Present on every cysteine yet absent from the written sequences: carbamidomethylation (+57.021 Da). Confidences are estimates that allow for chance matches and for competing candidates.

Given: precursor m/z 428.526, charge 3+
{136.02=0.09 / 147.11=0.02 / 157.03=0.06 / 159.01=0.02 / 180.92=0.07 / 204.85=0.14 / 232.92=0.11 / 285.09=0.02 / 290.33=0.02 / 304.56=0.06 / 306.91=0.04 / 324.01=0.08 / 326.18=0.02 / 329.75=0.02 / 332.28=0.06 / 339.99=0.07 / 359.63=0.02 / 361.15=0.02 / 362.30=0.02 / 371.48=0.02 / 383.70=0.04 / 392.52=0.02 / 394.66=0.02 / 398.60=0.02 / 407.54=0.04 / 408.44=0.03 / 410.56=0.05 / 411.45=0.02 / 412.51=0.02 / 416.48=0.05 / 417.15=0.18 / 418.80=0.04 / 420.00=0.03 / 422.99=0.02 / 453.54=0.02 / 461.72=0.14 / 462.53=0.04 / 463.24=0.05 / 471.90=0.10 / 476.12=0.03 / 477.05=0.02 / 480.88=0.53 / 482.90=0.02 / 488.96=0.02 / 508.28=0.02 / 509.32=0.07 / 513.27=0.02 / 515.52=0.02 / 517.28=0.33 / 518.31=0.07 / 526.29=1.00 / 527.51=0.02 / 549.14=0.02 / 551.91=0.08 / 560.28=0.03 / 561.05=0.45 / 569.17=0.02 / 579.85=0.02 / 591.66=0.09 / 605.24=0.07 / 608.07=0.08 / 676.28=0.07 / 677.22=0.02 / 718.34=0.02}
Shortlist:
1) YCFHASWGAGK | 99%
Elemental formula: C59H78N16O15S; Calculated monoisotopic mass: 1282.5553 Da; Matched intensity: 32%; Observed mass: 1282.556 Da; Residues the ladder does not order: F3-H4, G8-G10
Peak assignments: [(136.02, "Imm-Y"), (324.01, "b2"), (332.28, "y4"), (383.70, "b6^2"), (471.90, "y9-H2O^2"), (480.88, "y9^2"), (561.05, "y10^2"), (569.17, "b10^2"), (605.24, "y6"), (608.07, "b4"), (676.28, "y7"), (677.22, "y7+i")]

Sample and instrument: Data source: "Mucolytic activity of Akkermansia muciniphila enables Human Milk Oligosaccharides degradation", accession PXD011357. The material is from Akkermansia muciniphila ATCC BAA-835. Sample details: strain: Muc T (ATCC BAA-835); material: cells; genotype: wild type; medium: basal medium with 0.5% purified mucin; time: 15 h. The digesting enzyme was trypsin. Instrument = LTQ Orbitrap; fragmentation = CID. Fragments were measured at unit resolution, so match them within 0.5 m/z.